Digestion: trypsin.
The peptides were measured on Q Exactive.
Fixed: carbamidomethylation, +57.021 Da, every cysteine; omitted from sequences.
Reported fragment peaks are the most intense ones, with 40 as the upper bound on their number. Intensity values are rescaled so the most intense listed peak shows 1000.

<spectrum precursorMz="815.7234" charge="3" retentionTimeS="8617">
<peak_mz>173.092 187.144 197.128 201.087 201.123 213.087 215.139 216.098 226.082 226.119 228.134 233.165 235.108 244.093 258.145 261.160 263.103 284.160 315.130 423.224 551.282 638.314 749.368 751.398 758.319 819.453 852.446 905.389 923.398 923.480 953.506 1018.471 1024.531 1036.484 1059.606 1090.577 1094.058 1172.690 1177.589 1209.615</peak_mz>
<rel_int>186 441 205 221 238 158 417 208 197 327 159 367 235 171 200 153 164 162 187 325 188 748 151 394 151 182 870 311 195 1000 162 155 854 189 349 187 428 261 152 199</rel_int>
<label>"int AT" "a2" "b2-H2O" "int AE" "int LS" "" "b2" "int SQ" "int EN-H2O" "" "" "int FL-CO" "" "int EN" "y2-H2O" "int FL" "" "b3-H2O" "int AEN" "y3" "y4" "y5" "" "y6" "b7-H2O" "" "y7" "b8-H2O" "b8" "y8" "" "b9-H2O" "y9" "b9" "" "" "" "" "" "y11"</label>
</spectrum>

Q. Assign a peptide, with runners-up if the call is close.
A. LTSEDETFLAENATATLSQFEK
Assignment confidence: 0.99
Other contenders: -

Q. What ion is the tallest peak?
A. The identity of the m/z 923.480 peak is y8: the last 8 residues (ATLSQFEK), charge 1+.

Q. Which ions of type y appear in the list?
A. y3, y4, y5, y6, y7, y8, y9 and y11.

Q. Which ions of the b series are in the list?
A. b2, b8 and b9.